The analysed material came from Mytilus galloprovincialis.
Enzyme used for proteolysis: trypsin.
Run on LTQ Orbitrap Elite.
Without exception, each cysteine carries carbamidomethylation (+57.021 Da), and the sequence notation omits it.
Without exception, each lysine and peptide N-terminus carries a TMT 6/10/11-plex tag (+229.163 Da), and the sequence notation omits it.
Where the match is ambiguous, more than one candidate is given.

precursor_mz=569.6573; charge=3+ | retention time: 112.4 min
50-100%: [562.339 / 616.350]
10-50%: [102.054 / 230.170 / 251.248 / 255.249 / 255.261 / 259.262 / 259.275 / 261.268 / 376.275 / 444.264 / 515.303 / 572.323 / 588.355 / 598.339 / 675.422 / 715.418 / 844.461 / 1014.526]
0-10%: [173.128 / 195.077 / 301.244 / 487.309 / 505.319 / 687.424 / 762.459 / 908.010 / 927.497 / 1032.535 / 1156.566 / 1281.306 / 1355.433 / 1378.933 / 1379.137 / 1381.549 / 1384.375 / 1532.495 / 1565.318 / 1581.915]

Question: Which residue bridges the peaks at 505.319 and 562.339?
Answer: A residue mass of 57.021, that of glycine (G), matches the observed gap of 57.020.

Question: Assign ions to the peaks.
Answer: 102.054 imm E, 230.170 intact tag, 301.244 a1, 376.275 y1, 444.264 b2, 487.309 a3, 505.319 y2, 515.303 b3, 562.339 y3, 588.355 a4, 598.339 b4-H2O, 616.350 b4, 675.422 y4, 687.424 a5, 715.418 b5, 762.459 y5, 844.461 b6, 927.497 b7-H2O, 1014.526 b8-H2O, 1032.535 b8

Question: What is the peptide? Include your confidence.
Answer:
  VDATVETSLGEK	99%

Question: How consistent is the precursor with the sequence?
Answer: theoretical_mz=569.6574; error=-0.2 ppm.

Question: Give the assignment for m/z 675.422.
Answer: The signal at m/z 675.422 is annotated y4: the last 4 residues (LGEK), charge 1+.

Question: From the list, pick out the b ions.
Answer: b2, b3, b4, b5, b6 and b8.

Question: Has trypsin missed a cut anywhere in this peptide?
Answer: Zero.